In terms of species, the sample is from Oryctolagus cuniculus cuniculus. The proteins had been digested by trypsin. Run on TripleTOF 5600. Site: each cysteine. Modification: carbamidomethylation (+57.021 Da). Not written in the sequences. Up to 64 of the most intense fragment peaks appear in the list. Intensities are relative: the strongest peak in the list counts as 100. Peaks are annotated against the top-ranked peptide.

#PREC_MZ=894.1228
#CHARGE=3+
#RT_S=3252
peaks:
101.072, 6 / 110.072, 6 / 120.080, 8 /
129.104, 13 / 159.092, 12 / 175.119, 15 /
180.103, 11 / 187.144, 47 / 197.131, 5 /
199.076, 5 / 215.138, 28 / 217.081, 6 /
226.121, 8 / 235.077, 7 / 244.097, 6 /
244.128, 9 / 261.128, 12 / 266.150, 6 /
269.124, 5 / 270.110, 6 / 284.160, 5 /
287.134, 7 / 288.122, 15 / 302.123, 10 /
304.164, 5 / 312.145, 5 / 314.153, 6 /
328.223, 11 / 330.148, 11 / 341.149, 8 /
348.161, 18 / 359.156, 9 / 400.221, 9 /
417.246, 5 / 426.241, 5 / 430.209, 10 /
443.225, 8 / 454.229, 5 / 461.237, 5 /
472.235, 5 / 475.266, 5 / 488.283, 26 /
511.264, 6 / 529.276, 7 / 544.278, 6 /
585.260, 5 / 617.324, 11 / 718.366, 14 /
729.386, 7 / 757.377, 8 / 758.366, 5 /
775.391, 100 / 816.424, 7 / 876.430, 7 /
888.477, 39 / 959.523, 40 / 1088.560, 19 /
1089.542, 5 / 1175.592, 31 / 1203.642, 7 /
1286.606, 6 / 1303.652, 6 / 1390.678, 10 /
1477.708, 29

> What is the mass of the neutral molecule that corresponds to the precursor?
2679.347 Da. Working: subtract the proton mass 1.00728 from the m/z, then multiply by 3.

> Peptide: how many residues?
It contains 24 residues.

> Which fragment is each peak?
m/z 175.119: y1 +R
m/z 304.164: y2 +E
m/z 417.246: y3 +L
m/z 488.283: y4 +A
m/z 617.324: y5 +E
m/z 718.366: y6 +T
m/z 775.391: y7 +G
m/z 888.477: y8 +I
m/z 959.523: y9 +A
m/z 1088.560: y10 +E
m/z 1175.592: y11 +S
m/z 1303.652: y12 +Q
m/z 1390.678: y13 +S
m/z 1477.708: y14 +S
m/z 215.138: b2 +TI
m/z 328.223: b3 +I
m/z 475.266: b4 +M(+15.99)
m/z 1203.642: b10
m/z 287.134: y2-NH3
m/z 400.221: y3-NH3
m/z 757.377: y7-H2O
m/z 758.366: y7-NH3
m/z 1286.606: y12-NH3
m/z 197.131: b2-H2O
m/z 544.278: b5-H2O
m/z 187.144: a2
m/z 217.081: SE internal
m/z 235.077: M(+15.99)S internal
m/z 244.128: DK internal
m/z 261.128: IM(+15.99) internal
m/z 270.110: SEA-H2O internal
m/z 288.122: SEA internal
m/z 330.148: IM(+15.99)S-H2O internal
m/z 348.161: IM(+15.99)S internal
m/z 359.156: GTEA internal
m/z 430.209: WDK internal
m/z 529.276: WDKV internal
m/z 101.072: imm Q
m/z 159.092: imm W

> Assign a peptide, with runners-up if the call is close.
TIIM(+15.99)SLWDKVSSQSEAIGTEALER
Confidence: confident, 99%
Could also be: none found